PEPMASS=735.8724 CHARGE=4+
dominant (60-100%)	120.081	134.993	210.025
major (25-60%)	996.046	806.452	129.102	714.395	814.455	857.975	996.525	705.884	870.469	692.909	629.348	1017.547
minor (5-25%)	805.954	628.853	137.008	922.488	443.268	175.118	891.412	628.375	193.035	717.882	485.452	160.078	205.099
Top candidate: MTESFAQLFEESLK(carb)EIETRPGSIVR
Probability correct: 35%
Fragment matches:
- 175.118: y1
- 628.375: y6
- 443.268: y8++
- 628.853: y11++
- 714.395: y12++
- 814.455: y14++
- 629.348: y16+++
- 705.884: y12-NH3++
- 805.954: y14-NH3++
- 870.469: y15-NH3++
- 205.099: a2
- 120.081: imm F
- 806.452: y14-NH3++ 13C

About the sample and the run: The peptides come from proteins digested with trypsin. Tandem mass spectra were obtained on Q Exactive Plus.